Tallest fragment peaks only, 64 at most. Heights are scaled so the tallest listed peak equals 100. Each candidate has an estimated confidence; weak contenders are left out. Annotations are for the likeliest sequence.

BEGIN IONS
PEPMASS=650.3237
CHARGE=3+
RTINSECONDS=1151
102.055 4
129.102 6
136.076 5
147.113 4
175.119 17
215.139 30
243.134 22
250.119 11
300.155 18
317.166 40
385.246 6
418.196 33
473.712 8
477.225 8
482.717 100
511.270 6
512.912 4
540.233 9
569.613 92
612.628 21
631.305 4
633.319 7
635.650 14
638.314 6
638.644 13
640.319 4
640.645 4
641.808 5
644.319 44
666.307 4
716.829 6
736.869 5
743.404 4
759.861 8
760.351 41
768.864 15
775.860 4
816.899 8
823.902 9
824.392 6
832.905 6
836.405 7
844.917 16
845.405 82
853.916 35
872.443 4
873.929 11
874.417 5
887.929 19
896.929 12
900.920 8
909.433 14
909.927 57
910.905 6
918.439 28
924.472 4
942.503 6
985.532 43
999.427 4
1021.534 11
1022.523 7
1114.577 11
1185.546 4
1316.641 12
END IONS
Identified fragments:
* 175.12 = y1 +R
* 477.23 = y4 +NGM
* 317.17 = y5++ +R
* 418.20 = y7++ +SD
* 482.72 = y8++ +E
* 540.23 = y9++ +D
* 768.86 = y13++
* 853.92 = y15++ +GI
* 569.61 = y15+++
* 918.44 = y16++ +E
* 612.63 = y16+++
* 243.13 = b2 +IE
* 300.16 = b3 +G
* 985.53 = b9
* 1114.58 = b10 +E
* 1316.64 = b12 +SD
* 736.87 = b13++ +R
* 887.93 = b16++ +NGM
* 473.71 = y8-H2O++
* 666.31 = y11-NH3++
* 716.83 = y12-NH3++
* 759.86 = y13-H2O++
* 760.35 = y13-NH3++
* 816.90 = y14-NH3++
* 844.92 = y15-H2O++
* 845.41 = y15-NH3++
* 909.43 = y16-H2O++
* 909.93 = y16-NH3++
* 215.14 = a2
* 644.32 = precursor-H2O+++
* 102.06 = imm. E
Best hit: IEGISTIRDESDRNGMR
How sure: high
Elemental formula: C77H133N27O30S | Theoretical neutral mass: 1947.9432 Da | Share of listed intensity explained: 80% | Cleavages seen: 10 of 16 | Protein match: DNA gyrase subunit A (gyrA, F0RHG5) | Location: 283-299 | Taxon: Cellulophaga lytica

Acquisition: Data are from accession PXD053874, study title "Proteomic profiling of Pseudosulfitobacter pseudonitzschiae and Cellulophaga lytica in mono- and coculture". The study's record names Cellulophaga lytica and Pseudosulfitobacter pseudonitzschiae. Recorded for this sample: material: cells from agar colonies; medium: RMAR agar (1.2% agar). The peptides result from digestion with trypsin. Instrument = Orbitrap Exploris 480; fragmentation = HCD.